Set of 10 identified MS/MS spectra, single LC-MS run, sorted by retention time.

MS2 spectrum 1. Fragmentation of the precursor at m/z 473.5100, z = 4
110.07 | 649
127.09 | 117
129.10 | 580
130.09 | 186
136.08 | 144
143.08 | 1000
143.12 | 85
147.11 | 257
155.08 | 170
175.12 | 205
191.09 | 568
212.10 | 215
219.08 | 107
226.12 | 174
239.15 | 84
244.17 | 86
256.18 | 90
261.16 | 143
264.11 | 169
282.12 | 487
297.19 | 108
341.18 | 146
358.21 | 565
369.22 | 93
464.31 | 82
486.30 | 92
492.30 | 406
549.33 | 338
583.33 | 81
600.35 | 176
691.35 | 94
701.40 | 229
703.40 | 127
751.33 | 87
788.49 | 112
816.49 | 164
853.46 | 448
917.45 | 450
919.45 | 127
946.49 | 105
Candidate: VRVHGPGIQ(deam)SGTTNKPNK
Chance of being right: 0.95
Not ruled out: none
Error: +2.0 ppm | Bond coverage: 12 of 17 | Organism: Homo sapiens
Labelled peaks: y(1)+ 147.11, y(2)+ 261.16, y(3)+ 358.21, y(4)+ 486.30, y(5)+ 600.35, y(6)+ 701.40, y(9)+ 946.49, b(2)+ 256.18, b(4)+ 492.30, b(5)+ 549.33, b(7)+ 703.40, b(8)+ 816.49, y(1)-H2O+ 129.10, y(1)-NH3+ 130.09, y(3)-NH3+ 341.18, y(14)-H2O++ 691.35, b(2)-NH3+ 239.15, a(4)+ 464.31, a(8)+ 788.49, GP-CO internal 127.09, GP internal 155.08, PN internal 212.10, immonium H 110.07

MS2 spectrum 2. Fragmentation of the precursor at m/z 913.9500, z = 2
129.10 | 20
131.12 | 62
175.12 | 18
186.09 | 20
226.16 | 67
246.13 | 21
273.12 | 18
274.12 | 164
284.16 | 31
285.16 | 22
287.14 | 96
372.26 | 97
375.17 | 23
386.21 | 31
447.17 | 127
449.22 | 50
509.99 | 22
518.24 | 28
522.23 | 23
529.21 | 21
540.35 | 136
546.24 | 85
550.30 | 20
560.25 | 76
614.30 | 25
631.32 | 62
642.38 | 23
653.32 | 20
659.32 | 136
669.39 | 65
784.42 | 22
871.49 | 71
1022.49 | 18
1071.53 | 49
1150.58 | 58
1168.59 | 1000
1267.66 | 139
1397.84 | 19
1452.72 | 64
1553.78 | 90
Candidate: IC(cam)TGQVPSAEDEPAPKK
Chance of being right: 0.99
Not ruled out: none
Error: -1.4 ppm | Bond coverage: 9 of 16 | Organism: Homo sapiens
Labelled peaks: y(3)+ 372.26, y(5)+ 540.35, y(6)+ 669.39, y(7)+ 784.42, y(10)+ 1071.53, y(11)+ 1168.59, y(12)+ 1267.66, y(14)+ 1452.72, y(15)+ 1553.78, b(2)+ 274.12, b(3)+ 375.17, b(5)+ 560.25, b(6)+ 659.32, y(1)-H2O+ 129.10, y(11)-H2O+ 1150.58, a(2)+ 246.13, a(6)+ 631.32, GQ internal 186.09, PK internal 226.16, VPS internal 284.16, GQV internal 285.16, TGQ internal 287.14, TGQV internal 386.21, C(cam)TGQ internal 447.17

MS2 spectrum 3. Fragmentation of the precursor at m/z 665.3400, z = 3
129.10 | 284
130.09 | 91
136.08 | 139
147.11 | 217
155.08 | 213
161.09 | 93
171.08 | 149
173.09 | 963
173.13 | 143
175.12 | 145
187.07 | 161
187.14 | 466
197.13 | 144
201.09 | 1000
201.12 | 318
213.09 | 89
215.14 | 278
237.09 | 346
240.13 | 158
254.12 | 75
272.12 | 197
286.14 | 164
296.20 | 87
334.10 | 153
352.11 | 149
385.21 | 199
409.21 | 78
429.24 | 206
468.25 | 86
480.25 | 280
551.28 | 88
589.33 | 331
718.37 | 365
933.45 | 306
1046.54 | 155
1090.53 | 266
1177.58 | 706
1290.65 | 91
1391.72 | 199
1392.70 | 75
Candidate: AETSTLTISGDTVEGEQKK
Chance of being right: 0.90
Not ruled out: none
Error: +6.5 ppm | Bond coverage: 6 of 18 | Organism: Homo sapiens
Labelled peaks: y(1)+ 147.11, y(5)+ 589.33, y(6)+ 718.37, y(10)+ 1090.53, y(12)+ 1290.65, b(2)+ 201.09, y(1)-H2O+ 129.10, y(1)-NH3+ 130.09, a(2)+ 173.09, IS-CO internal 173.13, EG internal 187.07, TL-CO internal 187.14, TL-H2O internal 197.13, IS internal 201.12, TL internal 215.14, VEG internal 286.14

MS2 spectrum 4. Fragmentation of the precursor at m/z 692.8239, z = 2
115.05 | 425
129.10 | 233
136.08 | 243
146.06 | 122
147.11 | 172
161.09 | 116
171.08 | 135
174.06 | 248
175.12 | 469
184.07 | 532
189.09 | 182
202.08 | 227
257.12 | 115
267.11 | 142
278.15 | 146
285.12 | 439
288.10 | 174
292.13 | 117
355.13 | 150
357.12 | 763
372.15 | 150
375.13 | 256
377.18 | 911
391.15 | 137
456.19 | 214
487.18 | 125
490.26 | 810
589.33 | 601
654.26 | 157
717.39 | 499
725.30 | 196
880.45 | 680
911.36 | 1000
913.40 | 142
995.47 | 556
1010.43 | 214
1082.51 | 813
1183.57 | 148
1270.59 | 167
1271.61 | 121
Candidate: (carb)-ASTSDYQVISDR
Chance of being right: 0.99
Not ruled out: none
Error: +4.8 ppm | Bond coverage: 10 of 11 | Organism: Homo sapiens
Labelled peaks: y(1)+ 175.12, y(3)+ 377.18, y(4)+ 490.26, y(5)+ 589.33, y(6)+ 717.39, y(7)+ 880.45, y(8)+ 995.47, y(9)+ 1082.51, y(10)+ 1183.57, y(11)+ 1270.59, b(1)+ 115.05, b(2)+ 202.08, b(2)-H2O+ 184.07, b(3)-H2O+ 285.12, b(4)-H2O+ 372.15, b(5)-H2O+ 487.18, ST-CO internal 161.09, ST-H2O internal 171.08, ST internal 189.09, YQ internal 292.13, STSD internal 391.15, immonium Y 136.08

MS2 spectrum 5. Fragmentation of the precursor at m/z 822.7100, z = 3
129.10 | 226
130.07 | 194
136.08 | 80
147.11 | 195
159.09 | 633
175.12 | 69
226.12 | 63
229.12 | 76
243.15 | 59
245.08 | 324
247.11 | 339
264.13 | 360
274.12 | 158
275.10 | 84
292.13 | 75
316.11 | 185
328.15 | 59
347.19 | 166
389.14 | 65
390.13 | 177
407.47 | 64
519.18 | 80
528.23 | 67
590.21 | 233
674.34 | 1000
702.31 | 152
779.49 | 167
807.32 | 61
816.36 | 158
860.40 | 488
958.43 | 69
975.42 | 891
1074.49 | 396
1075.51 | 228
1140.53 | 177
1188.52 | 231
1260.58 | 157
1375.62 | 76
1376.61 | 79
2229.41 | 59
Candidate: QYDEALNKQDWVDGEPTEAEK with an M+1 precursor
Chance of being right: 0.90
Not ruled out: none
Bond coverage: 9 of 20 | Organism: Homo sapiens
Labelled peaks: y(1)+ 147.11, y(3)+ 347.19, y(6)+ 674.34, y(8)+ 860.40, y(9)+ 975.42, y(10)+ 1074.49, y(11)+ 1260.58, y(12)+ 1375.62, b(2)+ 292.13, y(1)-H2O+ 129.10, y(2)-NH3++ 130.07, b(2)-H2O+ 274.12, b(2)-NH3+ 275.10, b(3)-H2O+ 389.14, b(3)-NH3+ 390.13, b(4)-NH3+ 519.18, b(5)-NH3+ 590.21, b(6)-H2O+ 702.31, b(10)-NH3+ 1188.52, a(2)+ 264.13, precursor-H2O+++ 816.36, NK internal 243.15, DE internal 245.08, DEA internal 316.11, EPT internal 328.15, PTEAE internal 528.23, immonium Y 136.08, immonium W 159.09, y(12)+ 13C 1376.61

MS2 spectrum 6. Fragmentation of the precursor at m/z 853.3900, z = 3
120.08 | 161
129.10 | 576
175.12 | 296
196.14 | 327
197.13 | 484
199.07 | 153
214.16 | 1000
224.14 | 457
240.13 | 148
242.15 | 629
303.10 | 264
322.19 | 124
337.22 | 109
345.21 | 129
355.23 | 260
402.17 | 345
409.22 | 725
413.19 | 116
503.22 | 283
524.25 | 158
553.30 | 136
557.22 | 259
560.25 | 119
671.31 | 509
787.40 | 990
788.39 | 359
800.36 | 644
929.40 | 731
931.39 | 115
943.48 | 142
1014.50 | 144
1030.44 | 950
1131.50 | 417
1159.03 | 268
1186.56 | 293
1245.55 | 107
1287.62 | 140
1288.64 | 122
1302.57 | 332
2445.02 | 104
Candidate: QLISEKPSQ(deam)EDGNTTEEFDSFR
Chance of being right: 0.90
Not ruled out: QLISEKPSQEDGN(deam)TTEEFDSFR (0.05)
Too few site-determining ions to place the modification firmly.
Error: +1.0 ppm | Bond coverage: 13 of 21 | Organism: Homo sapiens
Labelled peaks (first sequence): y(1)+ 175.12, y(2)+ 322.19, y(3)+ 409.22, y(4)+ 524.25, y(5)+ 671.31, y(6)+ 800.36, y(7)+ 929.40, y(8)+ 1030.44, y(9)+ 1131.50, y(10)+ 1245.55, y(11)+ 1302.57, y(20)++ 1159.03, b(2)+ 242.15, b(3)+ 355.23, b(2)-H2O+ 224.14, b(3)-H2O+ 337.22, b(5)-H2O+ 553.30, a(2)+ 214.16, immonium F 120.08

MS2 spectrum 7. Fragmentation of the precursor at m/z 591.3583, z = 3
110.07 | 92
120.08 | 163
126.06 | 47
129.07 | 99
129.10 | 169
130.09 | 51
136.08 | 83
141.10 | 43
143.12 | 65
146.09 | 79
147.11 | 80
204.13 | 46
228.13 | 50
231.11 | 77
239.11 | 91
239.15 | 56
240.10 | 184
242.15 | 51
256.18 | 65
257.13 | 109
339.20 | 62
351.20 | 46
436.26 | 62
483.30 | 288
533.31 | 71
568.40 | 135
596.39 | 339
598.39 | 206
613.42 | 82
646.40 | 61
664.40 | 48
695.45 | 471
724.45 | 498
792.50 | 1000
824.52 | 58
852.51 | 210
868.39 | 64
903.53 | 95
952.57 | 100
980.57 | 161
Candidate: VRINLQQQPPPLQIK
Chance of being right: 0.99
Not ruled out: none
Error: +3.5 ppm | Bond coverage: 9 of 14 | Organism: Homo sapiens
Labelled peaks: y(1)+ 147.11, y(5)+ 598.39, y(6)+ 695.45, y(7)+ 792.50, b(2)+ 256.18, b(4)+ 483.30, b(5)+ 596.39, b(6)+ 724.45, b(7)+ 852.51, b(8)+ 980.57, y(1)-H2O+ 129.10, y(1)-NH3+ 130.09, y(8)-NH3+ 903.53, b(2)-NH3+ 239.15, b(2)-NH3++ 120.08, a(5)+ 568.40, a(8)+ 952.57, IN internal 228.13, LQ internal 242.15, QQ internal 257.13, PLQ internal 339.20, PPLQ internal 436.26, PPPLQ internal 533.31, PPPLQI internal 646.40

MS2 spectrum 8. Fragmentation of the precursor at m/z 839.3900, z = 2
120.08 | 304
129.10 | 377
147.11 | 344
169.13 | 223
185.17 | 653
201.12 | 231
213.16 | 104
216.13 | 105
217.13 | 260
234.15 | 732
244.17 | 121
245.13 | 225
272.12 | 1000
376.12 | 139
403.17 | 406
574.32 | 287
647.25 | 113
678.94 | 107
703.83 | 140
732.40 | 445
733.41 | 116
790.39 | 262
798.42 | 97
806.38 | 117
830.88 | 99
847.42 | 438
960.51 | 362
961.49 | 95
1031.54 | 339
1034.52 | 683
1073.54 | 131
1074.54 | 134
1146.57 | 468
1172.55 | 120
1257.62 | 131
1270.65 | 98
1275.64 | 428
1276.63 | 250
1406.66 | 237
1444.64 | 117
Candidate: (carb)-DIMEDAIDNRLDSK
Chance of being right: 0.99
Not ruled out: none
Error: -1.3 ppm | Bond coverage: 9 of 13 | Organism: Homo sapiens
Labelled peaks: y(1)+ 147.11, y(2)+ 234.15, y(6)+ 732.40, y(7)+ 847.42, y(8)+ 960.51, y(9)+ 1031.54, y(10)+ 1146.57, y(12)+ 1406.66, y(12)++ 703.83, b(2)+ 272.12, b(3)+ 403.17, b(12)+ 1444.64, y(1)-H2O+ 129.10, y(2)-H2O+ 216.13, y(11)-H2O+ 1257.62, precursor-NH3++ 830.88, MED internal 376.12

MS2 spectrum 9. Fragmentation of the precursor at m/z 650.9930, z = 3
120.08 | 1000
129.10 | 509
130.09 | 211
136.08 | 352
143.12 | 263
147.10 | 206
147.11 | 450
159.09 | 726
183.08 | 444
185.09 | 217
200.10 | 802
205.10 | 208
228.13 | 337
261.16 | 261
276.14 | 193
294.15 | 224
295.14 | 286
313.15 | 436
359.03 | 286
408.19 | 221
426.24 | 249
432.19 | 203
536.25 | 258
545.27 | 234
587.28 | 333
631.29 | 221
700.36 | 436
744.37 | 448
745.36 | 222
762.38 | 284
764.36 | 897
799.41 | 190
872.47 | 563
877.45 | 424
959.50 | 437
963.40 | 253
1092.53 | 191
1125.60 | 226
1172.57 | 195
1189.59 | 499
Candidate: AQTGSGFLPSQLLDQNM(ox)K
Chance of being right: 0.99
Not ruled out: none
Error: +2.8 ppm | Bond coverage: 9 of 17 | Organism: Homo sapiens
Labelled peaks: y(1)+ 147.11, y(2)+ 294.15, y(3)+ 408.19, y(4)+ 536.25, y(6)+ 764.36, y(7)+ 877.45, y(9)+ 1092.53, y(10)+ 1189.59, b(2)+ 200.10, b(8)+ 762.38, y(1)-H2O+ 129.10, y(1)-NH3+ 130.09, y(5)-CH4SO+ 587.28, y(6)-CH4SO+ 700.36, y(10)-NH3+ 1172.57, b(2)-NH3+ 183.08, b(7)-H2O+ 631.29, b(8)-H2O+ 744.37, PS internal 185.09, GF internal 205.10, PSQ-H2O internal 295.14, PSQ internal 313.15, LPSQ internal 426.24, immonium F 120.08

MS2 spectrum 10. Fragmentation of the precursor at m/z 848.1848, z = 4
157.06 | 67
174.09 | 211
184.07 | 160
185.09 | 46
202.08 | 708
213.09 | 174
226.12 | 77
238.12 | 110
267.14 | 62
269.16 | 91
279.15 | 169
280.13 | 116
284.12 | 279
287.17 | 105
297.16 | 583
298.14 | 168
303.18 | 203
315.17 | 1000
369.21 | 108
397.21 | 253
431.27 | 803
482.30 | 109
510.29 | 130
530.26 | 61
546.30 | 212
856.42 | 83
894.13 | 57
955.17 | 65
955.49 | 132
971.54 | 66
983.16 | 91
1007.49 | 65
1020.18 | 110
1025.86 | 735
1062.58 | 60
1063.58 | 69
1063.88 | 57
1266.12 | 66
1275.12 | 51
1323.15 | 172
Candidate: NSLPDALLPNLLDRTPNEEIDRQNDDQRK
Chance of being right: 0.90
Not ruled out: none
Error: +3.8 ppm | Bond coverage: 7 of 28 | Organism: Homo sapiens
Labelled peaks: y(3)+ 431.27, y(4)+ 546.30, y(8)++ 530.26, y(16)++ 1007.49, y(24)+++ 955.17, y(26)+++ 1025.86, b(2)+ 202.08, b(3)+ 315.17, y(21)-NH3++ 1275.12, b(2)-H2O+ 184.07, b(3)-H2O+ 297.16, b(3)-NH3+ 298.14, a(2)+ 174.09, a(3)+ 287.17, PD-CO internal 185.09, PD internal 213.09, PDA internal 284.12, LPDA internal 397.21, PDALL internal 510.29, y(24)+++ 13C 955.49

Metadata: Species of origin: Homo sapiens. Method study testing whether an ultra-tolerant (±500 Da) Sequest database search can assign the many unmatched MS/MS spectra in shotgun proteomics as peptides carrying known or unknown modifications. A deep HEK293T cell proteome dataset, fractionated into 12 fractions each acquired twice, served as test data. Experimental condition: strain: HEK293T; material: cells; method: Q Exactive, data-dependent MS/MS. Digestion enzyme: trypsin. Fragmentation mode: HCD.